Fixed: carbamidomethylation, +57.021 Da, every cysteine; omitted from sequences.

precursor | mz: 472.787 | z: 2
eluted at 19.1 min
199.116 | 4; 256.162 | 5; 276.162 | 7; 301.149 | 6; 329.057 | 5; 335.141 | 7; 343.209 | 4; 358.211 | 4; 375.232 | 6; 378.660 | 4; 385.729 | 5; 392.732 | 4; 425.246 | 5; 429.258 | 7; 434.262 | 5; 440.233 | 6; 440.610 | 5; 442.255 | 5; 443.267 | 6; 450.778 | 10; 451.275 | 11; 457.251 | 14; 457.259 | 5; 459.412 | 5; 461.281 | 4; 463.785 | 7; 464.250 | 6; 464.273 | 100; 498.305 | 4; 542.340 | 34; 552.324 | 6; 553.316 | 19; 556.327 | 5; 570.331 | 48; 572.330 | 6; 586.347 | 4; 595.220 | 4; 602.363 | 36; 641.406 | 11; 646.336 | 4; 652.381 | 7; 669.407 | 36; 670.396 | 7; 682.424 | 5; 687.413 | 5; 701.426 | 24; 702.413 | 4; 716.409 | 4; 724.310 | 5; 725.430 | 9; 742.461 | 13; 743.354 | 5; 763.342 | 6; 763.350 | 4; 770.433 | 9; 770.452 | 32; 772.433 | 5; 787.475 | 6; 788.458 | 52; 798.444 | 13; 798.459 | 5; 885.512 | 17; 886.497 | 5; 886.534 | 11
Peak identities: 276.162 (y2), 301.149 (int SVN), 343.209 (b3), 358.211 (y3-NH3), 375.232 (y3), 385.729 (b7++), 429.258 (a4), 440.233 (b4-NH3), 457.251 (b4), 463.785 (precursor-H2O++), 464.273 (precursor-NH3++), 542.340 (a5), 552.324 (b5-H2O), 553.316 (b5-NH3), 570.331 (b5), 602.363 (y5), 641.406 (a6), 652.381 (b6-NH3), 669.407 (b6), 701.426 (y6), 770.452 (b7), 788.458 (y7)
Possible identities:
1. RSVNIVTR (confidence 99%)
Modifications: none | Calculated monoisotopic mass: 943.5563 Da | Explained intensity: 64% | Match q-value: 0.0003 | Protein: Tetratricopeptide repeat protein (NEF87_002794, A0ABY6HSM3) | Protein positions: 361-368 | Precursor neutral mass: 943.559 Da | Residues the ladder does not order: none

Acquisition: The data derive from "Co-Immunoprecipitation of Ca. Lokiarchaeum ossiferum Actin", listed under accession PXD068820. The sample is from Candidatus Lokiarchaeum ossiferum. Sample conditions: material: formaldehyde-crosslinked cell lysate; treatment: anti-Lokiactin antibody pull-down; extract: immunoprecipitation, on-bead digest. The enzyme used for digestion was trypsin. The instrument in this experiment was timsTOF HT.